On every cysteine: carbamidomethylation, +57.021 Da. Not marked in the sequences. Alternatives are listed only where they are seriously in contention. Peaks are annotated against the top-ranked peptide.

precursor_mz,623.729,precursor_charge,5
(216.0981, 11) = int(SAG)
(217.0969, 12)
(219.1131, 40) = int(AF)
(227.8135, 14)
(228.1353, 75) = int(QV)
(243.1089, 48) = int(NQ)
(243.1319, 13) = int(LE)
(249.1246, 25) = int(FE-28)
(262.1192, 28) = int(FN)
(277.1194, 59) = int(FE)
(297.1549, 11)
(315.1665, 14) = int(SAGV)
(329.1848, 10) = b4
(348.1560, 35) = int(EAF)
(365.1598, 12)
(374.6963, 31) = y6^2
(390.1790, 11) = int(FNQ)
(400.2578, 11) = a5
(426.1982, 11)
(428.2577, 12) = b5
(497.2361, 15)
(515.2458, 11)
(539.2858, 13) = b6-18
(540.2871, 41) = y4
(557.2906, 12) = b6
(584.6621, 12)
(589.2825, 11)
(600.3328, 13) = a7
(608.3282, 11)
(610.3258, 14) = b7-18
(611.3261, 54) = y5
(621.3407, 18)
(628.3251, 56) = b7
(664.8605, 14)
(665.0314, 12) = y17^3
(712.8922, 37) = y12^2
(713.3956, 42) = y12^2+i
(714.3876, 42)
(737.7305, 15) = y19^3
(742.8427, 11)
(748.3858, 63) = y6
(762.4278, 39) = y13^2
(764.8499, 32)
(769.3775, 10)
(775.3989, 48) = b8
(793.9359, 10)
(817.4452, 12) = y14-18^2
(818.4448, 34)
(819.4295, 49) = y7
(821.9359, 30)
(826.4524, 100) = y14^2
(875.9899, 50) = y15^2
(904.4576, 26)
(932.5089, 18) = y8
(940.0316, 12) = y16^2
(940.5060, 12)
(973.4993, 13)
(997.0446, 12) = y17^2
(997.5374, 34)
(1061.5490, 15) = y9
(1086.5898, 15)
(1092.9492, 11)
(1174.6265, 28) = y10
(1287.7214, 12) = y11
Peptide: LSAGVEAFEAFNQVQVHLLELAHAHVER
Conf.: confident, 99%
Also possible: none in contention
Modifications: none; Chemical formula: C140H216N40O41; Monoisotopic mass: 3113.6047 Da; Share of listed intensity explained: 73%; Backbone bonds with an ion: 20 of 27; Precursor neutral mass: 3113.609 Da; Residues the ladder does not order: L1-G4, A10-F11, H25-R28

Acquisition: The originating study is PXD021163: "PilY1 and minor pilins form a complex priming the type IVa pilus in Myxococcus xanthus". The sample under study is from Myxococcus xanthus DK 1622. Conditions of this sample: strain: DK1622 derivative. The digesting enzyme was trypsin. These spectra were measured on Q Exactive.